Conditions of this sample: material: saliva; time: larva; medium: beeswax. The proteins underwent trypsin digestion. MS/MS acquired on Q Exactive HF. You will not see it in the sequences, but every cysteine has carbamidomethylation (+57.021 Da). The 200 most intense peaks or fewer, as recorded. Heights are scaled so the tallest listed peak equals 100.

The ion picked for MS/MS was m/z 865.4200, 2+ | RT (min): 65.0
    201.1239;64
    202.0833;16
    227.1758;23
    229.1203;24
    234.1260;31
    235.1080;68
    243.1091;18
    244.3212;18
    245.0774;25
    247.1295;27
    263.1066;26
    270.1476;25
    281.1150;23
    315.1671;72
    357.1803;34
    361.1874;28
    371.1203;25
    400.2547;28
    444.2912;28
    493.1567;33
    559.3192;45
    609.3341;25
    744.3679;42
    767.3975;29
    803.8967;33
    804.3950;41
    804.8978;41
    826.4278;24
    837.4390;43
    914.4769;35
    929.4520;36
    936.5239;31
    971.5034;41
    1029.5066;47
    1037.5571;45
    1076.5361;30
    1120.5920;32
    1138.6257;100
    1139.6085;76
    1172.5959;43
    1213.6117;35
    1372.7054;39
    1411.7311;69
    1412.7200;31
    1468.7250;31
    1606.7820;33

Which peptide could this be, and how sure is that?
1. DFDDVTTVDLASYIR (0.99)

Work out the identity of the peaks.
235.11 -> a2; 263.11 -> b2; 493.16 -> b4; 609.33 -> y5; 837.44 -> y7; 936.52 -> y8; 1037.56 -> y9; 1120.59 -> y10-18; 1138.63 -> y10

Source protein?
Uncharacterized protein LOC113509342 (LOC113509342, A0ABM3MHY7), residues 2492 to 2506.